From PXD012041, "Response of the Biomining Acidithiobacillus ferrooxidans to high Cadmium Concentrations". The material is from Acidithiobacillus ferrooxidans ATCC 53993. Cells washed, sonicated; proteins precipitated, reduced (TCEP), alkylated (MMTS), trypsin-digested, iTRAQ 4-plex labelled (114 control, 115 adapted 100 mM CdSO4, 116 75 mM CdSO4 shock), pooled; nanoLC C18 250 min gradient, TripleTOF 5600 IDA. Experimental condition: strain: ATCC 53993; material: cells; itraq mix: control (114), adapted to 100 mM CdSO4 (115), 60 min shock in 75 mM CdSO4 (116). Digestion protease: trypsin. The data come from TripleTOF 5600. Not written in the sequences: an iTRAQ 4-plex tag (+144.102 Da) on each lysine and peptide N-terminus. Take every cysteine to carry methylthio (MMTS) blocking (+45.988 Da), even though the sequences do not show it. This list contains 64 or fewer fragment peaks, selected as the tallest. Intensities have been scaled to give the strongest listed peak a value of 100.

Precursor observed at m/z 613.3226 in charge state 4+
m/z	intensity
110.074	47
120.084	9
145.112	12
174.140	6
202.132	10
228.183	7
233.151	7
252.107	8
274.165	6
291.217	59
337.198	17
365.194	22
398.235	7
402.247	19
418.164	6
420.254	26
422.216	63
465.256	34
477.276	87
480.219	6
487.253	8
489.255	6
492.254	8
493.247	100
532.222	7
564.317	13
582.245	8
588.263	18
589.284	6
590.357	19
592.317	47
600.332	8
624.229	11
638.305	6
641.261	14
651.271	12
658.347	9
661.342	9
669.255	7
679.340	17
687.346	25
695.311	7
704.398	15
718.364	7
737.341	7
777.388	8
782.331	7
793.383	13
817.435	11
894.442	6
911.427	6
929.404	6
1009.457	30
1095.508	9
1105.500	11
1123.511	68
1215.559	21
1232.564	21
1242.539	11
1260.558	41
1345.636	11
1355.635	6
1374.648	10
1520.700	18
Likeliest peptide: GYGAVSGGTDNHLFLLNLGEK - 0.99
Monoisotopic mass: 2449.2845 Da
Precursor error: -9.5 ppm
Share of listed intensity explained: 75%
Species: Acidithiobacillus ferrooxidans
Observed mass: 2449.261 Da
Explained peaks: 110.074 = imm. H, 202.132 = b(1), 252.107 = int. NH, 291.217 = y(1), 337.198 = a(2), 365.194 = b(2), 398.235 = int. LNLG, 402.247 = y(2)-H2O, 420.254 = y(2), 422.216 = b(3), 465.256 = a(4), 477.276 = y(3), 480.219 = int. DNHL, 493.247 = b(4), 590.357 = y(4), 592.317 = b(5), 661.342 = b(6)-H2O, 679.340 = b(6), 687.346 = b(13)^2, 704.398 = y(5), 718.364 = b(7)-H2O, 793.383 = b(8), 894.442 = b(9), 1009.457 = b(10), 1095.508 = a(11), 1105.500 = b(11)-H2O, 1123.511 = b(11), 1232.564 = a(12), 1242.539 = b(12)-H2O, 1260.558 = b(12), 1355.635 = b(13)-H2O, 1520.700 = b(14)